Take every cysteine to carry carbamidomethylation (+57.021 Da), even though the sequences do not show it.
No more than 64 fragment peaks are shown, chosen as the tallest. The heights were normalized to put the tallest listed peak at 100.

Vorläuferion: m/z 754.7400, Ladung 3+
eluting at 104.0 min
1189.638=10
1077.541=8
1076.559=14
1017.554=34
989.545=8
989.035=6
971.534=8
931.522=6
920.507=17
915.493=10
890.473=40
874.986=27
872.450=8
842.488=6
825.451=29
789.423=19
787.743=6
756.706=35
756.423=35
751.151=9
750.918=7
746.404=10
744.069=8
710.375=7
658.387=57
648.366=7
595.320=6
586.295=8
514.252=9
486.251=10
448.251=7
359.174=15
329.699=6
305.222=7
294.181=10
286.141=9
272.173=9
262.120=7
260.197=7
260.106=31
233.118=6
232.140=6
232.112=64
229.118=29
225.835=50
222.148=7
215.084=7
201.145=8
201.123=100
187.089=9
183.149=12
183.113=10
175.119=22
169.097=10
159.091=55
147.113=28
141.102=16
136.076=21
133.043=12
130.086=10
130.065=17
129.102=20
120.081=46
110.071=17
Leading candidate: DLGN(deam)LVLRPFGLSTENFQIK
Estimated probability: 0.90
Not ruled out: none found
Mods: deamidation on N4
Molecular formula: C103H164N26O31
Precursor mass error: -3.3 ppm
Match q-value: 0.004
From protein: Tetratricopeptide repeat protein 1 (TTC1, Q99614)
Position in protein: 253-272
Organism: Homo sapiens
Order taken from the database: D1-L2, L7-Q18
Marked peaks: 120.081 -> immonium F; 129.102 -> y1-H2O; 130.086 -> y1-NH3; 147.113 -> y1; 201.123 -> a2; 229.118 -> b2; 260.197 -> y2; 286.141 -> b3; 514.252 -> b5; 825.451 -> y14 2+; 874.986 -> y15 2+; 931.522 -> y16 2+; 989.035 -> y17 2+; 989.545 -> y17 2+ M+1; 1017.554 -> y18 2+

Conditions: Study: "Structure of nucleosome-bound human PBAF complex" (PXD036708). Taxon: Homo sapiens. Recorded for this sample: strain: Expi293F; material: purified recombinant PBAF complex bound to acetylated nucleosome; treatment: DSS cross-linking with ADP-BeF3. Proteolytic enzyme: trypsin. The measurements used Q Exactive as the mass spectrometer and HCD for fragmentation.